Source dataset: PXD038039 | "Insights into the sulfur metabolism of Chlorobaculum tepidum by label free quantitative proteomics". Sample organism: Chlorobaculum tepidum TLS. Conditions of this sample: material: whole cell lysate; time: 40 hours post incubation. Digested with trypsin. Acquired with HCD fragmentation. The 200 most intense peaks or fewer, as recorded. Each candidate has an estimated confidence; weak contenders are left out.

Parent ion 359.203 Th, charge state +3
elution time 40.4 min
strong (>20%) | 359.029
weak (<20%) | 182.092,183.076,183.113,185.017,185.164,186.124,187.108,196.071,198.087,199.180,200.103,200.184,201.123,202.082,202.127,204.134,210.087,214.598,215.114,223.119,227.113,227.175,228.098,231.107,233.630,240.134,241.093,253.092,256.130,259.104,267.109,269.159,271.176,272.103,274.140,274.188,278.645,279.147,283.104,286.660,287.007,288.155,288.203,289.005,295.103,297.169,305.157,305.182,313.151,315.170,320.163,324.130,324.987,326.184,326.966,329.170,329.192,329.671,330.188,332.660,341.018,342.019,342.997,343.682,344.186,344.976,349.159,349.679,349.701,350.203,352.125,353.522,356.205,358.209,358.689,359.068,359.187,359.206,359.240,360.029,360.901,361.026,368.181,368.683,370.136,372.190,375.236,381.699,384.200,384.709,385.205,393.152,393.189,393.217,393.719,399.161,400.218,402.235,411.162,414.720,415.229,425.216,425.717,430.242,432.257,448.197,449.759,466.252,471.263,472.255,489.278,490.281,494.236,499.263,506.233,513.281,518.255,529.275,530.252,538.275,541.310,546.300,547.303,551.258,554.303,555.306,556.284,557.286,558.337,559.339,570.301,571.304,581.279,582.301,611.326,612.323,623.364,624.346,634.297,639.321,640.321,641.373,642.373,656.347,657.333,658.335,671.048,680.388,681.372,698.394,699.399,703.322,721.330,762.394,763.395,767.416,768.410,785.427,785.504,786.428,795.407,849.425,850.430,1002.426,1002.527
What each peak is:
| m/z | ion |
|---|---|
| 186.124 | y2-H2O |
| 187.108 | y2-NH3 |
| 199.180 | a2 |
| 200.184 | a2+i |
| 204.134 | y2 |
| 227.175 | b2 |
| 256.130 | int. PTG |
| 288.155 | y3-NH3 |
| 305.182 | y3 |
| 329.170 | b6-NH3(2+) |
| 329.671 | b6-NH3(2+)+i |
| 349.701 | y7-CH4SO(2+) |
| 350.203 | y7-CH4SO(2+)+i |
| 381.699 | y7(2+) |
| 393.217 | y8-CH4SO(2+) |
| 393.719 | y8-CH4SO(2+)+i |
| 402.235 | y4 |
| 425.216 | y8(2+) |
| 425.717 | y8(2+)+i |
| 448.197 | int. SGM[+15.9949]R |
| 541.310 | y5-NH3 |
| 558.337 | y5 |
| 559.339 | y5+i |
| 641.373 | y6-CH4SO |
| 642.373 | y6-CH4SO+i |
| 657.333 | b6-NH3 |
| 658.335 | b6-NH3+i |
| 698.394 | y7-CH4SO |
| 699.399 | y7-CH4SO+i |
| 762.394 | y7 |
| 763.395 | y7+i |
| 785.427 | y8-CH4SO |
| 786.428 | y8-CH4SO+i |
| 849.425 | y8 |
| 850.430 | y8+i |
Best match: ILSGM[+15.9949]RPTGK (0.99)
PTMs: oxidation on M5; Bonds covered: 6 of 9; Protein's organism: Chlorobaculum tepidum